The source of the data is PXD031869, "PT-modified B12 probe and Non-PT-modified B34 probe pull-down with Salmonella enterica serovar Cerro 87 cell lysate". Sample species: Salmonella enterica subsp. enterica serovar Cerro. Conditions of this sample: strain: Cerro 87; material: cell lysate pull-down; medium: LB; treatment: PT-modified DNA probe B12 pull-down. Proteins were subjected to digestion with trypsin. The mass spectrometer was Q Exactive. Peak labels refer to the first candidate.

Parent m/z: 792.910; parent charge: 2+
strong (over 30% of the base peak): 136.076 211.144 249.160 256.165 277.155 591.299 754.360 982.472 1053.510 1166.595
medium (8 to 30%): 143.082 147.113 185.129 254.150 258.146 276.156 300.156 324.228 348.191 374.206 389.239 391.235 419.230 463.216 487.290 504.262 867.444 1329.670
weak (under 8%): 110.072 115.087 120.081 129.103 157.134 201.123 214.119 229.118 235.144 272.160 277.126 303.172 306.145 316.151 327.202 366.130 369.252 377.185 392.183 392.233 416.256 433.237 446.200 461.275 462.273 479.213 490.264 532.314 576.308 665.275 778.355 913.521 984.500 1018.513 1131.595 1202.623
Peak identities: y_1 at 147.113, y_2 at 276.156, y_3 at 389.239, y_4 at 504.262, y_5 at 591.299, y_6 at 754.360, y_7 at 867.444, y_8 at 982.472, y_9 at 1053.510, y_10 at 1166.595, y_11 at 1329.670, b_2 at 143.082, b_3 at 256.165, b_4 at 419.230, b_5 at 532.314, y_1-H2O at 129.103, y_2-H2O at 258.146, a_2 at 115.087, a_4 at 391.235, int. AL-CO at 157.134, int. AL at 185.129, int. DL-CO at 201.123, int. DL at 229.118, int. LY-CO at 249.160, int. LY at 277.155, int. LAD at 300.156, int. SDL at 316.151, int. ALY at 348.191, int. YSD at 366.130, int. DLY at 392.183, int. ALYL at 461.275, int. YLAD at 463.216, int. DLYS at 479.213, Y immonium at 136.076
Best hit: AALYLADLYSDLEK
Estimated confidence: near certain
Elemental formula: C73H113N15O24; Share of listed intensity explained: 81%; Cleavages seen: 12 of 13; Residues the ladder does not order: none